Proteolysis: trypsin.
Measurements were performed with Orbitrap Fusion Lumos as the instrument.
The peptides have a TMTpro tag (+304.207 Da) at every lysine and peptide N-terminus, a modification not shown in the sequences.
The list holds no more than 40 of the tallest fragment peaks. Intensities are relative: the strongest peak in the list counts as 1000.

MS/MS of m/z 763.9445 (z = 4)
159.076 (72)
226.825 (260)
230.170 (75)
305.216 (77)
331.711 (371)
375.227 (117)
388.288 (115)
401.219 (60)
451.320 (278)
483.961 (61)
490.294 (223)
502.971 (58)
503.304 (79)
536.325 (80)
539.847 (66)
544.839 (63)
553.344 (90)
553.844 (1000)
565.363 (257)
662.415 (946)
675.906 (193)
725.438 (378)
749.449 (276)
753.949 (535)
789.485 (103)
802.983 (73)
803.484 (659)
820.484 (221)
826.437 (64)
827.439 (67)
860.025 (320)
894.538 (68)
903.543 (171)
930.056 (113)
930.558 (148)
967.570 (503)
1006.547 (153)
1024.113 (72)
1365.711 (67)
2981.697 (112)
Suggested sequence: GQPSKPFVGVLSAGIN(+0.98)AASPNK - 95%
PTMs: deamidation on N16; Elemental formula: C119[13C]21H229N29[15N]6O39; Monoisotopic mass: 3051.7539 Da; Matched intensity: 84%; Bond coverage: 15 of 21; Taxon: Escherichia coli; Precursor neutral mass: 3051.749 Da; Order not shown by the fragments: G1-Q2, P3-K5, P6-F7, A13-G14, N16-A17
Peak labels: 159.076 [SA internal]; 305.216 [whole tag]; 331.711 [y3++]; 375.227 [y4++]; 401.219 [PFVG internal]; 451.320 [y1+]; 490.294 [b2+]; 544.839 [b5-H2O++]; 553.844 [b5++]; 565.363 [y2+]; 662.415 [y3+]; 675.906 [b7++]; 725.438 [b8++]; 749.449 [y4+]; 753.949 [b9++]; 803.484 [b10++]; 820.484 [y5+]; 860.025 [b11++]; 894.538 [b12-H2O++]; 903.543 [b12++]; 930.056 [b13-H2O++]; 930.558 [b13-H2O++ M+1]; 967.570 [b14++]; 1006.547 [y7+]; 1024.113 [b15++]